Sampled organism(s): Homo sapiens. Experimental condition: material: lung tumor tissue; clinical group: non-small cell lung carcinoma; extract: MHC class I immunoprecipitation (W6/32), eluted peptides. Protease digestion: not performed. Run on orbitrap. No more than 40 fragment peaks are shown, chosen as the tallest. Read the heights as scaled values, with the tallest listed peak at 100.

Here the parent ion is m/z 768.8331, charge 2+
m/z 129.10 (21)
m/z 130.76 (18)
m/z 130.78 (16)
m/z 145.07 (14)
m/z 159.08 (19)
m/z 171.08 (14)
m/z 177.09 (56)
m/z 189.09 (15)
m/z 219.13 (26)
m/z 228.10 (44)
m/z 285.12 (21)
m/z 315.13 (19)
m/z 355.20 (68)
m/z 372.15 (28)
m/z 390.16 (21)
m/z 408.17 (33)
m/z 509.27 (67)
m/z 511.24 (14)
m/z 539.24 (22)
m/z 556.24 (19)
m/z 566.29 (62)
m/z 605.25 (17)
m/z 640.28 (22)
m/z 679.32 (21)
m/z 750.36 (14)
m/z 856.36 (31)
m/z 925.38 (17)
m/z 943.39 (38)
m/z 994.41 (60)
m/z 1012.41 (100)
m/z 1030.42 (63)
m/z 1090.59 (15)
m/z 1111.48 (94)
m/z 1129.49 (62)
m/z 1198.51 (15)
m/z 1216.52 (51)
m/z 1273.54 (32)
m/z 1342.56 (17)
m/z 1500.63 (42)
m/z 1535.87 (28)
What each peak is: 177.09 is y2 +TG, 408.17 is y5 +SGS, 159.08 is b2 +SA, 539.24 is b5 +GHW, 640.28 is b6 +T, 856.36 is b8 +SE, 943.39 is b9 +S, 1030.42 is b10 +S, 1129.49 is b11 +V, 1216.52 is b12 +S, 1273.54 is b13 +G, 390.16 is y5-H2O, 925.38 is b9-H2O, 1012.41 is b10-H2O, 1111.48 is b11-H2O, 556.24 is b11-H2O 2+, 1198.51 is b12-H2O, 1342.56 is b14-H2O, 171.08 is int TS-H2O, 189.09 is int TS
Hits:
#1 SAGHWTSESSVSGSTG (very high, 99%)
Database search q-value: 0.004
Organism: Homo sapiens
Observed mass: 1535.652 Da
Residues the ladder does not order: S1-A2, G3-W5, S7-E8, T15-G16